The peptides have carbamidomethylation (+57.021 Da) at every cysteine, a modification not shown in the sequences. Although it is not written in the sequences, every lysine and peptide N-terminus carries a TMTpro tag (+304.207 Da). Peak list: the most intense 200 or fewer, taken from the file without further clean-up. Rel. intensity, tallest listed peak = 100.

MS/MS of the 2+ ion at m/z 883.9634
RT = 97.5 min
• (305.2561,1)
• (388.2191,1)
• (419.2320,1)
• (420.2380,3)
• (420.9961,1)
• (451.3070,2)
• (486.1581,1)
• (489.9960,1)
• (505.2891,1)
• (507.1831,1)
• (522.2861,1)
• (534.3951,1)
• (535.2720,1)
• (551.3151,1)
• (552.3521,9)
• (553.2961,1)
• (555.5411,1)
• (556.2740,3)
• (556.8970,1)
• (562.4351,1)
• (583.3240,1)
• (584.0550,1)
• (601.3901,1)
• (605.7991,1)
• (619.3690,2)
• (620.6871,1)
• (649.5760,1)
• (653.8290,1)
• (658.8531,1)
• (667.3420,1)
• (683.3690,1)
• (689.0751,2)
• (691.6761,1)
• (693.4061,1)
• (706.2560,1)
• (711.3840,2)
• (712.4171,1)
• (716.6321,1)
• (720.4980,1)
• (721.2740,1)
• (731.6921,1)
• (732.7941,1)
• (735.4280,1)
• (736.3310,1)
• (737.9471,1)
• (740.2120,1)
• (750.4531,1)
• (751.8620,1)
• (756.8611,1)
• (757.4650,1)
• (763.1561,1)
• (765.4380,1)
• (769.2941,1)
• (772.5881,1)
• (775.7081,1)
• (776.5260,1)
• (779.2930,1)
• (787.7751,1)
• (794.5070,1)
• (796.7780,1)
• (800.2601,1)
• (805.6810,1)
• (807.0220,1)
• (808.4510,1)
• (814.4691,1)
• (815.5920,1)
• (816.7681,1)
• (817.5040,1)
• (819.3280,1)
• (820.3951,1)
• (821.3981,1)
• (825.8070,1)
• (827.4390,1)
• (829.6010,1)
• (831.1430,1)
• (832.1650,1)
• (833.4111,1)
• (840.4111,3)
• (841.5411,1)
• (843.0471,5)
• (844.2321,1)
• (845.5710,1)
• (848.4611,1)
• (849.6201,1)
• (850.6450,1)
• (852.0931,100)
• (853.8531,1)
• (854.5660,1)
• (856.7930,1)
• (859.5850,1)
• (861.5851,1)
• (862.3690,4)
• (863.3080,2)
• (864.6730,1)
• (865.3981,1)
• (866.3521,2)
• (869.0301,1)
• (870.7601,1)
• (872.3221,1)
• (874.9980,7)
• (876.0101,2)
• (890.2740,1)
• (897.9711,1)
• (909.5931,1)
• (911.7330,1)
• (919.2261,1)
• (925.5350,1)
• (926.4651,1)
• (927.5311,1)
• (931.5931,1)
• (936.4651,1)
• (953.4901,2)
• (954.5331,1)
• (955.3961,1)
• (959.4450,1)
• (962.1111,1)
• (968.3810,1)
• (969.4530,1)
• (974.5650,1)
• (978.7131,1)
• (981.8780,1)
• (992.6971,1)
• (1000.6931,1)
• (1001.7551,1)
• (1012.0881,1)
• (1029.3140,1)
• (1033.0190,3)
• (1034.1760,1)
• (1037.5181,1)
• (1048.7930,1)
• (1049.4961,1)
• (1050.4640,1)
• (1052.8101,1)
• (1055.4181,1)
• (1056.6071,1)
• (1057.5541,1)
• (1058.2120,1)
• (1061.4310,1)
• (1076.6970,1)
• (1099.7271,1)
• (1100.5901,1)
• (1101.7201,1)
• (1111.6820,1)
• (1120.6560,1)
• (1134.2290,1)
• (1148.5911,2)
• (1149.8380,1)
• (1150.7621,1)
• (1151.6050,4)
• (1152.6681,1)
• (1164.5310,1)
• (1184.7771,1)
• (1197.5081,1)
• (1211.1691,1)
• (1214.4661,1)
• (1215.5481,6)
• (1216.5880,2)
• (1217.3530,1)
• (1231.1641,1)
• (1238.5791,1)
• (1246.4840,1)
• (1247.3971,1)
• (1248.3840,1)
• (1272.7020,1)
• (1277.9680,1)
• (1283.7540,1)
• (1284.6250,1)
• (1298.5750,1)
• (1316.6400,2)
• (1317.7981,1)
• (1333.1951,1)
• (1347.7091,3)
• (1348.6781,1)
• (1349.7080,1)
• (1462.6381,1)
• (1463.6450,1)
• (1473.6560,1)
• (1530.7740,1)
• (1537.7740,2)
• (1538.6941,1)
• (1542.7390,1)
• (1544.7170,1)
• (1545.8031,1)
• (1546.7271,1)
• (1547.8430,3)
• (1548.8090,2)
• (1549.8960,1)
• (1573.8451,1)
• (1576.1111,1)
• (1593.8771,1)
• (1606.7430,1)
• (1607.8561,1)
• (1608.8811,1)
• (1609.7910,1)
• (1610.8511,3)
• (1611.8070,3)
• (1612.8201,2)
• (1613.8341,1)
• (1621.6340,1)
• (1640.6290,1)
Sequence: DYQELM[+15.9949]N[+0.9840]TK - 0.99
Molecular formula: C64[13C]14H125N13[15N]4O26S
Monoisotopic mass: 1765.9053 Da
Mass error: +3.9 ppm
Intensity explained: 13%
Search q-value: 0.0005
Protein's organism: Homo sapiens
Order taken from the database: M6-N7
Fragment ions: b1 420.24, y1 451.31, y2 552.35, b2 583.32, a3 683.37, b3 711.38, b4 840.41, y5 927.53, b5-NH3 936.47, b5 953.49, b7-H2O 1197.51, b7 1215.55, b8-H2O 1298.58, b8 1316.64, y8 1347.71

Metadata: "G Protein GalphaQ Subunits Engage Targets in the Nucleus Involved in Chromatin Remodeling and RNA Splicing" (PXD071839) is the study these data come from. The sample is from Homo sapiens. Recorded for this sample: strain: HEK293A; material: cells; extract: streptavidin pulldown of biotinylated proteins; multiplexed conditions: Galphaq(Q209L)-TurboID, Galphaq(wild type)-TurboID, TurboID-CaaX control. The proteins underwent trypsin digestion. The spectra come from Orbitrap Fusion, and fragmentation was by CID.